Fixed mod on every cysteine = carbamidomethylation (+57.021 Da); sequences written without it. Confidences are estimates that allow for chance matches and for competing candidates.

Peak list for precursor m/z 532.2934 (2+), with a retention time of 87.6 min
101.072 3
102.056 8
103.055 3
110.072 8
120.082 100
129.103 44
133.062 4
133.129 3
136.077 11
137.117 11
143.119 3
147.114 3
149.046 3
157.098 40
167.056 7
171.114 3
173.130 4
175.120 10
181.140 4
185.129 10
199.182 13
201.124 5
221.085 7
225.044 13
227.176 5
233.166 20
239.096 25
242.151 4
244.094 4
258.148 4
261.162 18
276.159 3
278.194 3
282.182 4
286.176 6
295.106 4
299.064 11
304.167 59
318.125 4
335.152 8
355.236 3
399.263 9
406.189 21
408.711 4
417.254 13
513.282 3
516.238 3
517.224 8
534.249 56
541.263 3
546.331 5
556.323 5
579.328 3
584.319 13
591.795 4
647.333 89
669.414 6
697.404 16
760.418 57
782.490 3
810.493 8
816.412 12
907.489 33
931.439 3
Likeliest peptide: [+43.0058]-LFIIQACR, 0.50; or [+43.0058]-IFIIQACR, 0.50
The I/L forms fit the peaks equally well.
Observed mass: 1062.572 Da
Matched peaks for the first candidate:
175.120  y1
335.152  y2
406.189  y3
534.249  y4
647.333  y5
760.418  y6
907.489  y7
157.098  b1
304.167  b2
417.254  b3
318.125  y2-NH3
516.238  y4-H2O
517.224  y4-NH3
129.103  a1
199.182  internal II-CO
227.176  internal II
233.166  internal FI-CO
242.151  internal IQ
261.162  internal FI
355.236  internal IIQ
101.072  Q immonium
120.082  F immonium

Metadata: Sample species: Homo sapiens. Sample details: extract: whole proteome; method: triplex SILAC (light/medium/heavy), basic reversed-phase fractionation, Q Exactive; silac mix: light DMSO, medium lenalidomide 1 uM, heavy lenalidomide 10 uM; fraction: 23. Cleaved with trypsin. The technique used to fragment the peptides was HCD.